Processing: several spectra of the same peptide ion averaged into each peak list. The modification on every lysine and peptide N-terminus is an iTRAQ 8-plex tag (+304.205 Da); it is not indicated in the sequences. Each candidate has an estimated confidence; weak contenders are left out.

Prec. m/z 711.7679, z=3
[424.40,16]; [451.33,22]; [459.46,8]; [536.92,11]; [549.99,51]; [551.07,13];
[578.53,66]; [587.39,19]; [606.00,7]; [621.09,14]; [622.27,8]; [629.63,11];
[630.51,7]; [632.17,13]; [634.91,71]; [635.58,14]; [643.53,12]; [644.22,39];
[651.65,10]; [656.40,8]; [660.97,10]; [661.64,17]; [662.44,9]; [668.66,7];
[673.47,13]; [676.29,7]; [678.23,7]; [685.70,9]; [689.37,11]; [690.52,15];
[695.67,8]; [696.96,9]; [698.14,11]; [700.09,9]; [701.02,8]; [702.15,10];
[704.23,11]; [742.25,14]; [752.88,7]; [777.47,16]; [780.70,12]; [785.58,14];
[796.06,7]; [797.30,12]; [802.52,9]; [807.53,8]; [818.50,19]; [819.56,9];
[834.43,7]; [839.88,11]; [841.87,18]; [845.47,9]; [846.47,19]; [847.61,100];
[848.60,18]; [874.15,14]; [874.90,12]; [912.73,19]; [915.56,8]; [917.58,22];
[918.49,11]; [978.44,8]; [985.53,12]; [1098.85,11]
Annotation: {"y_5++": 424.40, "y_1": 451.33, "b_7++": 536.92, "b_8-H2O++": 578.53, "b_8++": 587.39, "b_9-H2O++": 634.91, "b_9++": 644.22, "b_11++": 742.25, "b_12++": 777.47, "y_5": 847.61, "y_5 13C": 848.60}
Best candidate: LISHLGFTLPVAEK
Probability correct: 90%
Next best: none
Modified residues: only the fixed ones; Theoretical neutral mass: 2132.2819 Da; Explained intensity: 39%; Bonds covered: 6 of 13; Protein: Protein transport protein SEC31 homolog B (SEC31B, Q8L611); Position in protein: 460-473; Species: Arabidopsis thaliana

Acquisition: Sampled organism(s): Arabidopsis thaliana. Fragmentation mode: CID. Fragment m/z values are accurate only to about 0.5.